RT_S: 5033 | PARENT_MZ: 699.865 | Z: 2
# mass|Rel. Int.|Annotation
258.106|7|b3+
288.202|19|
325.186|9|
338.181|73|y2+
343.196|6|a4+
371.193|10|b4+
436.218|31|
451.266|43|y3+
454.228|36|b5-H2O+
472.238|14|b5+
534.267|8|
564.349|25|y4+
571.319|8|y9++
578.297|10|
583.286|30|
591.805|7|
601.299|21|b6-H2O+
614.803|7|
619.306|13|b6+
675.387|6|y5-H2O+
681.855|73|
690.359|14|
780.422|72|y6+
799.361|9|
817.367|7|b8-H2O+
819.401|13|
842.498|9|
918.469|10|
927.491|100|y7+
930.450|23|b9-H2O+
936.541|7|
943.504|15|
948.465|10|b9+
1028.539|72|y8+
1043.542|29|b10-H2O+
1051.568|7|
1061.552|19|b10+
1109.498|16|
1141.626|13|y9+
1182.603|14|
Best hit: EGALTFSELIYR
Match probability: 99%
Elemental formula: C64H99N15O20
Calculated mass: 1397.7191 Da
Share of listed intensity explained: 66%
Cleavages seen: 7 of 11
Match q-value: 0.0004
Order not fixed by the main ion series: E1-A3, S7-E8, Y11-R12

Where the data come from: Digestion enzyme: trypsin. Fragment spectra were generated by CID and measured on LTQ Orbitrap Velos.